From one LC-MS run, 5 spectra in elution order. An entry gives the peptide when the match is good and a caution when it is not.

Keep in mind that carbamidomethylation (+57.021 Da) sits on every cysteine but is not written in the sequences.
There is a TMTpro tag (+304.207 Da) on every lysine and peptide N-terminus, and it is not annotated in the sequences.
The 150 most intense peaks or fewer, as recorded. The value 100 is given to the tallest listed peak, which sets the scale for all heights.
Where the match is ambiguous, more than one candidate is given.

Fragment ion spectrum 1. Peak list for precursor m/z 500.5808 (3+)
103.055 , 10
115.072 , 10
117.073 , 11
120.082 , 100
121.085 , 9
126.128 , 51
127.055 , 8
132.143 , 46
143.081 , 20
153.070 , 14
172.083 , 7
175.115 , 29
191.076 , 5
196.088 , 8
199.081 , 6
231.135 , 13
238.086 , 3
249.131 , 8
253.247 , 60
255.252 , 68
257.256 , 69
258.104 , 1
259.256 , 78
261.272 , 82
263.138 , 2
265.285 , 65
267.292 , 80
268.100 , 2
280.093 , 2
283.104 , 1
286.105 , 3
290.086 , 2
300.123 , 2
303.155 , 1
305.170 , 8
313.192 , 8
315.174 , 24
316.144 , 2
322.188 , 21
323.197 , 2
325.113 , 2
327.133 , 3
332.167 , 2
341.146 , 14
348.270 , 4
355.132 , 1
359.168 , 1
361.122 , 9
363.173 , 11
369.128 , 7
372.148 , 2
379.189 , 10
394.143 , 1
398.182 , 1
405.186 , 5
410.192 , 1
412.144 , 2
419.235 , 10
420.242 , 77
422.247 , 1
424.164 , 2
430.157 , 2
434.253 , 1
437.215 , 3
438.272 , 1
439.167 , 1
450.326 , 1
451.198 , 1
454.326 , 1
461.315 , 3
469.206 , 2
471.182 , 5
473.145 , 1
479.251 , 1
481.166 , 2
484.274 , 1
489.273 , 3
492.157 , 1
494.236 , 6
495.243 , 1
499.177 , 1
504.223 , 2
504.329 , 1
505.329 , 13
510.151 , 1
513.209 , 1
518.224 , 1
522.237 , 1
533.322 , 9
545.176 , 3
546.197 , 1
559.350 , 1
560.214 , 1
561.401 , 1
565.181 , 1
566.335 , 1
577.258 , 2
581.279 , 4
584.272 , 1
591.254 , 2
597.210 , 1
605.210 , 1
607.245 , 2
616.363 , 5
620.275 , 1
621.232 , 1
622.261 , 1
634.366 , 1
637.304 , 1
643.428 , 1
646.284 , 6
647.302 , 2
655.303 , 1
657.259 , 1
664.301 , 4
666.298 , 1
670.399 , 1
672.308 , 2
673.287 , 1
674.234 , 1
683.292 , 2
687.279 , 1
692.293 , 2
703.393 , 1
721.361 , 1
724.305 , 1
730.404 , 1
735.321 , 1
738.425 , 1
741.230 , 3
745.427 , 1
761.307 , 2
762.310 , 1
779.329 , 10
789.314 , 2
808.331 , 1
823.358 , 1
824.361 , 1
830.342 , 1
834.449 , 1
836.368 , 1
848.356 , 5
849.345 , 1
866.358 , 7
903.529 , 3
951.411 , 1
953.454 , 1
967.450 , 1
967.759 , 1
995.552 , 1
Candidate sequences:
1) DITSDT[Dehydrated]SGDFR 50%
2) DITSDTS[Dehydrated]GDFR 30%
3) DITSD[Dehydrated]TSGDFR 5%
Ions assigned (first sequence): imm(F) (120.082), imm(F) isotope (121.085), tag reporter (126.128), tag reporter (132.143), internal SDT[Dehydrated] (286.105), y2 (322.188), b1 (420.242), y3 (437.215), y4 (494.236), y4 isotope (495.243), a2 (505.329), b2 (533.322), y5 (581.279), b3-H2O (616.363), b3 (634.366), y6-H2O (646.284), y6 (664.301), b4-H2O (703.393), y7-H2O (761.307), y7-H2O isotope (762.310), y7 (779.329), y8-H2O (848.356), y8-NH3 (849.345), y8 (866.358)

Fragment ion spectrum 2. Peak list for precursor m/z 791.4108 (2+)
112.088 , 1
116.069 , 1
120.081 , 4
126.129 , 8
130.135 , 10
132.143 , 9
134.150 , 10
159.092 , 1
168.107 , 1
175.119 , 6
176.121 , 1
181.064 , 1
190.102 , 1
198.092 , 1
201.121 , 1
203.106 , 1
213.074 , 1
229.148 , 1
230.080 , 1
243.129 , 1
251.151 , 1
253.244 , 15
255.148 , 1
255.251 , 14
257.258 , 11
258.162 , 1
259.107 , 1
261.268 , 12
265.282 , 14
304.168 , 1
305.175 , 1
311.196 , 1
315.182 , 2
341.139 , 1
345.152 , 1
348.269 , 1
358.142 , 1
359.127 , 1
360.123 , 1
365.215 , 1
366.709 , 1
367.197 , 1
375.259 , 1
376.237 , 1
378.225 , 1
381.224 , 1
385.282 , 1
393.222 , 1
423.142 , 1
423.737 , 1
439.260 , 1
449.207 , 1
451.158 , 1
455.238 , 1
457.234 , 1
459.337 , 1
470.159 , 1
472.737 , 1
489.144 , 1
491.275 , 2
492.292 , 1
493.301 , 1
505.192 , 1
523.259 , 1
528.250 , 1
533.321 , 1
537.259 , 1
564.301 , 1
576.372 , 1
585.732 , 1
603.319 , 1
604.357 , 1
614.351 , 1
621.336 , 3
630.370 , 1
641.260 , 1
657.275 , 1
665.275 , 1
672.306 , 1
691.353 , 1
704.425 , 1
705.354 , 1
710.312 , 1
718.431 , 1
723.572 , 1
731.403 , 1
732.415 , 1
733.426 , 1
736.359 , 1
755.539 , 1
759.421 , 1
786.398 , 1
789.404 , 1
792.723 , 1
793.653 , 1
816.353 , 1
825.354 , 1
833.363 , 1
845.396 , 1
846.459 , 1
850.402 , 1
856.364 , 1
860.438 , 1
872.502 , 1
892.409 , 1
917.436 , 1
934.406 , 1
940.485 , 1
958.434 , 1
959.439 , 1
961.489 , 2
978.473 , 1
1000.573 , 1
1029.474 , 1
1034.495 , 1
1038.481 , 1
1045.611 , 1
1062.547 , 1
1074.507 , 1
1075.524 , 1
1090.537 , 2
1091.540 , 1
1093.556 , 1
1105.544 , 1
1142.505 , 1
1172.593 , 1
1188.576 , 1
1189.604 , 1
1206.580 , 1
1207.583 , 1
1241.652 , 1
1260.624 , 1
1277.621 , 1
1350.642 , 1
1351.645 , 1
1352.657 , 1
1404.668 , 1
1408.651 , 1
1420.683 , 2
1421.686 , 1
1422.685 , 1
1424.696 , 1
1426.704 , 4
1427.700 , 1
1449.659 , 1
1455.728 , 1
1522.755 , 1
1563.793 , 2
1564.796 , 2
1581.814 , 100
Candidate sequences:
1) ADLQNDEVAFR 90%
Ions assigned: imm(R-NH3) (112.088), imm(F) (120.081), tag reporter (126.129), tag reporter (130.135), tag reporter (132.143), tag reporter (134.150), y1 (175.119), y1 isotope (176.121), y3 (393.222), b2 (491.275), y4 (492.292), a3 (576.372), y5-H2O (603.319), b3 (604.357), y5 (621.336), a4 (704.425), b4 (732.415), y6 (736.359), b5 (846.459), y7 (850.402), b6 (961.489), y8 (978.473), y9-NH3 (1074.507), b7 (1090.537), b7 isotope (1091.540), b8-NH3 (1172.593), y10-H2O (1188.576), b8 (1189.604), y10 (1206.580), y10 isotope (1207.583), b9 (1260.624), parent (1581.814)

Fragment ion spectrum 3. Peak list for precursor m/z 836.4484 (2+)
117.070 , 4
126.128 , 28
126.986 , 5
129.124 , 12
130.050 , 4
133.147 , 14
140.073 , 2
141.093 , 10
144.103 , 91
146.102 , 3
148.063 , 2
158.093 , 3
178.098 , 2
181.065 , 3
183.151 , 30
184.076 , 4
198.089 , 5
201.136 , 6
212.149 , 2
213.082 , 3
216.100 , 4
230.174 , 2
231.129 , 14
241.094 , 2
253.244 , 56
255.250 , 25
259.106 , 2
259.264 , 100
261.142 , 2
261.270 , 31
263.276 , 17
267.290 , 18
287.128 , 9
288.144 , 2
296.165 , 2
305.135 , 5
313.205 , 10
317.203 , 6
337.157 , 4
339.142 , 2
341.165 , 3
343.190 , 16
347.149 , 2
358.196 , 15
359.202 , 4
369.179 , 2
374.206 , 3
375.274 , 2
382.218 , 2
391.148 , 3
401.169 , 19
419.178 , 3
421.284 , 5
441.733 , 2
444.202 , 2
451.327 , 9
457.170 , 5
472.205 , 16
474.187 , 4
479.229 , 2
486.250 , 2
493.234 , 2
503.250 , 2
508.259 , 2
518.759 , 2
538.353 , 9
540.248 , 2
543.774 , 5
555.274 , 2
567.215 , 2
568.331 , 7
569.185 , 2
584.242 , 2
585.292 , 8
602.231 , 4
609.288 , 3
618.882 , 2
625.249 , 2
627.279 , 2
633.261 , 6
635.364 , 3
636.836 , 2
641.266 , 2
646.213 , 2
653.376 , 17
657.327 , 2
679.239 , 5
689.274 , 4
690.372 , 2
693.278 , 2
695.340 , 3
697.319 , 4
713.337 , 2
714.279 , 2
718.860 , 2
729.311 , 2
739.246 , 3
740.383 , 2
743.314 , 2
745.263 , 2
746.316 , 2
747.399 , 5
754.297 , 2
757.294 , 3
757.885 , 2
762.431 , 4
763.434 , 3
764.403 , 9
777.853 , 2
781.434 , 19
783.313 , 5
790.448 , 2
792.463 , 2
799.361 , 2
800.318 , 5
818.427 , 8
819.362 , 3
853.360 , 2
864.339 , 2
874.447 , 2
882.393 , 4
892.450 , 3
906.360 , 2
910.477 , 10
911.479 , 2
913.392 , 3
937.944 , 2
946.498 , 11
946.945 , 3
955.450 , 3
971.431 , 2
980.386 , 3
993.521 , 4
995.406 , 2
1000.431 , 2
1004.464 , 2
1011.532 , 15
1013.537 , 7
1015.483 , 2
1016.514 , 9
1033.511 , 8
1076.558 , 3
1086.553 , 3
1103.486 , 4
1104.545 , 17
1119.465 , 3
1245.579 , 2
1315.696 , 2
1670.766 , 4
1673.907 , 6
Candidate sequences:
1) AAENGAQSAPLPLE 55%
Ions assigned: tag reporter (126.128), y1-H2O (130.050), tag reporter (133.147), y1 (148.063), y2 (261.142), y3 (358.196), y3 isotope (359.202), y5 (568.331), b4 (690.372), b5 (747.399), b6 (818.427), b7 (946.498), b8-NH3 (1016.514), b8 (1033.511), a9 (1076.558), b9-H2O (1086.553), b9 (1104.545)

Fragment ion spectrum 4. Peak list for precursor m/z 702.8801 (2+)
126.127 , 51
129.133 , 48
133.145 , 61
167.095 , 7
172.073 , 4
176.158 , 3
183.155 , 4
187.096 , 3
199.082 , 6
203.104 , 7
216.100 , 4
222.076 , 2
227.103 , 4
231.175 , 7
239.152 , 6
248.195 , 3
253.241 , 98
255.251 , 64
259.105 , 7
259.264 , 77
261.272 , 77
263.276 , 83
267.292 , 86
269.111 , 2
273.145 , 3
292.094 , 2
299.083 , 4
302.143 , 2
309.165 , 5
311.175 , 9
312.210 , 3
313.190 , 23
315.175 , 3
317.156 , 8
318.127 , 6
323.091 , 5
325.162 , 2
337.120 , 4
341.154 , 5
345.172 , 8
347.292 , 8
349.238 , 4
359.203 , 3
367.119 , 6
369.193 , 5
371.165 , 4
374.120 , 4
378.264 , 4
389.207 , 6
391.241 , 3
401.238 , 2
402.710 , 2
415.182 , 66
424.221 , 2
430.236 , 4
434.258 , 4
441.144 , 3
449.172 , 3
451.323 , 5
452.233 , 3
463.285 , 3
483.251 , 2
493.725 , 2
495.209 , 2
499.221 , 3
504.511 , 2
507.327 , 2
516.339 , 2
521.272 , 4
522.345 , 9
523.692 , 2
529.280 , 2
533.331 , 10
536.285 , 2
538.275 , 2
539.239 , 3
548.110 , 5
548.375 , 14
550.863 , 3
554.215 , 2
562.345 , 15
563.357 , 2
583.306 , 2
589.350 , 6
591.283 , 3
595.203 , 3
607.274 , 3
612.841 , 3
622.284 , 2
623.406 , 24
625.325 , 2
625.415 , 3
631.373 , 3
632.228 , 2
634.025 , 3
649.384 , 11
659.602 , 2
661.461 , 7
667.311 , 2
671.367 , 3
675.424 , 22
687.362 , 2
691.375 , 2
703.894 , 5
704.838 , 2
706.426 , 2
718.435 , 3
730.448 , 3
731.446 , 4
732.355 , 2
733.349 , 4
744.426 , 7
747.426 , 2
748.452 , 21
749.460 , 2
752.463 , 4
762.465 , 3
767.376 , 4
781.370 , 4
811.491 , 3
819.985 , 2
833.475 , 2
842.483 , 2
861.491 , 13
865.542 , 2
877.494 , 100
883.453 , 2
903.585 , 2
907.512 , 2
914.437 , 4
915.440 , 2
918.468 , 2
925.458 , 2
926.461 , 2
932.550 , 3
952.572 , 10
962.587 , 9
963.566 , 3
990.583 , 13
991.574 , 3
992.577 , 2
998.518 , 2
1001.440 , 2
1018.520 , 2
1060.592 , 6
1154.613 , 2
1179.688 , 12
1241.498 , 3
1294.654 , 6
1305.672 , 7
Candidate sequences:
1) TGVSVEIPPSD 99%
Ions assigned: tag reporter (126.127), tag reporter (129.133), tag reporter (133.145), y3 (318.127), a1 (378.264), y4 (415.182), b2 (463.285), b3 (562.345), b4-H2O (631.373), b4 (649.384), b5-H2O (730.448), b5 (748.452), b5 isotope (749.460), b6 (877.494), a7 (962.587), b7 (990.583)

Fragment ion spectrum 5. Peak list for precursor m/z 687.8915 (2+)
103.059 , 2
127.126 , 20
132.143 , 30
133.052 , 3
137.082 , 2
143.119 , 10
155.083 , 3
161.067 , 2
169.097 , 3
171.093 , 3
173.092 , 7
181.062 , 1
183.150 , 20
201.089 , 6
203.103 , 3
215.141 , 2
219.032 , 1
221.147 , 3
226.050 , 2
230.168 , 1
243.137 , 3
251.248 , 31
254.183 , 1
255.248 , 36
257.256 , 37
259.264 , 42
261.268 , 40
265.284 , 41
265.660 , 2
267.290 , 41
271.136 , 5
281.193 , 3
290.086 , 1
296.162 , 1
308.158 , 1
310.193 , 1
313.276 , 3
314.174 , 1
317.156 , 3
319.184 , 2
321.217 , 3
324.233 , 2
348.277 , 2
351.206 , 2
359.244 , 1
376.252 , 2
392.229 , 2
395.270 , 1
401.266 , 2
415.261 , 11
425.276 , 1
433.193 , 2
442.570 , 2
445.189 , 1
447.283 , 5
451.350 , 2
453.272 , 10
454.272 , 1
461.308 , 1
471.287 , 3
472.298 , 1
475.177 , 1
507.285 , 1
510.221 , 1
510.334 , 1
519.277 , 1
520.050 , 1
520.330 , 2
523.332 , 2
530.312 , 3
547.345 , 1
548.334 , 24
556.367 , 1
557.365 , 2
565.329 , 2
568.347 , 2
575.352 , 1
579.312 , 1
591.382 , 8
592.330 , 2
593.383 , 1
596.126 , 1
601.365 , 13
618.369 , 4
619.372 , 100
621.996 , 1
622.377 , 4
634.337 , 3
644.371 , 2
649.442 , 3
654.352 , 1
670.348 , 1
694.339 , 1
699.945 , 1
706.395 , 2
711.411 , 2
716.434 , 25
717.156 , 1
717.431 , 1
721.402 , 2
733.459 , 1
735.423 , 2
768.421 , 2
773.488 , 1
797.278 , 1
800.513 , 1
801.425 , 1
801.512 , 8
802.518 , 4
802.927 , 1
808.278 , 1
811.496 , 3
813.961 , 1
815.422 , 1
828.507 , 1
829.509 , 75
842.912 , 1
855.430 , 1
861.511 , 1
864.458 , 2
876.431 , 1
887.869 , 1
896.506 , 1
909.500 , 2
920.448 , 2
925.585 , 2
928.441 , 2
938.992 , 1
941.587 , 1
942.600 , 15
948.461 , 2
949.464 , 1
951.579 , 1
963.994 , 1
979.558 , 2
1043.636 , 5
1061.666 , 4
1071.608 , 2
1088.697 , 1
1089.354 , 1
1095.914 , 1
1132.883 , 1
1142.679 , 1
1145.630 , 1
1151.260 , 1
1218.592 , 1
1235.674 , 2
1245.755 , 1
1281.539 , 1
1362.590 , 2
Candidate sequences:
1) AATAPLLEAVD 99%
Ions assigned: tag reporter (127.126), tag reporter (132.143), b1 (376.252), y4 (433.193), b2 (447.283), internal PLLE (453.272), internal PLLE isotope (454.272), b3 (548.334), a4 (591.382), b4-H2O (601.365), b4 (619.372), b5 (716.434), b5 isotope (717.431), a6 (801.512), a6 isotope (802.518), b6-H2O (811.496), b6 (829.509), b7 (942.600), b9 (1142.679)

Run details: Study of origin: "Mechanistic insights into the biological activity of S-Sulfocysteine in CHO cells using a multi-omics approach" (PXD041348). Taxonomy: Cricetulus griseus. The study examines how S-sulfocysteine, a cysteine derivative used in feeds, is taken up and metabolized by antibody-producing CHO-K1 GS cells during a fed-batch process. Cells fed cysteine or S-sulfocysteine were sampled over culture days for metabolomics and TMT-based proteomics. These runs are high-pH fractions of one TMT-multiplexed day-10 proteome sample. enzyme=trypsin. Note that the instrument was timsTOF Pro.